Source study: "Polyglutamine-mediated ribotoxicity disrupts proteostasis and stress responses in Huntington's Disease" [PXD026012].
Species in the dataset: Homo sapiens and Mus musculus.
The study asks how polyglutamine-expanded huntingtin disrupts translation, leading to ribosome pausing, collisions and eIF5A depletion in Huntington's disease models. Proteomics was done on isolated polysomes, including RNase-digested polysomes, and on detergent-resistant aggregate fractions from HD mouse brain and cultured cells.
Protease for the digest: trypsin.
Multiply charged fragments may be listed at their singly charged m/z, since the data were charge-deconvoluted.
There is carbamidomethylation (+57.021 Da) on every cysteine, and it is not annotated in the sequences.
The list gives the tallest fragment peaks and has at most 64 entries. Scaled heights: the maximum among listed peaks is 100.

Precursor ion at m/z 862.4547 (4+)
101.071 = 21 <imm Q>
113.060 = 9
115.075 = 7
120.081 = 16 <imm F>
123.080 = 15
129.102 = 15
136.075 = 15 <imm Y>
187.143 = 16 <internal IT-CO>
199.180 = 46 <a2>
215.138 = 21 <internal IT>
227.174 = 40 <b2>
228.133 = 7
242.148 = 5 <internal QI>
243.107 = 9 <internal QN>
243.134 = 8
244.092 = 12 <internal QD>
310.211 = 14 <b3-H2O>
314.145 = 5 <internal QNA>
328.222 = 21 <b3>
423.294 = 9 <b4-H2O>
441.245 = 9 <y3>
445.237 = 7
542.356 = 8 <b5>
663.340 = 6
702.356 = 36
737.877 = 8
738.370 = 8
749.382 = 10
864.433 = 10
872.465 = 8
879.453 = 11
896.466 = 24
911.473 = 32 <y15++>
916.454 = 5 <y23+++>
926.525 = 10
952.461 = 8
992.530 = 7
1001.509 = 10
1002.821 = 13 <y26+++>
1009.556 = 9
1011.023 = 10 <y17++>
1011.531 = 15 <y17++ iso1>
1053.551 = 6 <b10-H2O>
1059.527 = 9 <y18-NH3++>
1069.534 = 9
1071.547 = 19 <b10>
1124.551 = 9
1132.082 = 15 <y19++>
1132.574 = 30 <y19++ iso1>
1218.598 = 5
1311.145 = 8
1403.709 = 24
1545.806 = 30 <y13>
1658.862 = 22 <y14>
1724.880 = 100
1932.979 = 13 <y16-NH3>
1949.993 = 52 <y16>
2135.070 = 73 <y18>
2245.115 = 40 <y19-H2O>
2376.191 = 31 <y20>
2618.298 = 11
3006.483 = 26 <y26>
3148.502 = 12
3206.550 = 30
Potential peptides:
1. IITITGTQDQIQNAQYLLQNSVKQYSGKFF [0.90]
Modifications: none
Chemical formula: C156H244N40O48
Monoisotopic mass: 3445.7882 Da
Intensity explained: 62%
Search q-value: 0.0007
Measured neutral mass: 3445.790 Da
Residues the ladder does not order: G6-T7, Q8-Q10, L18-G27, K28-F30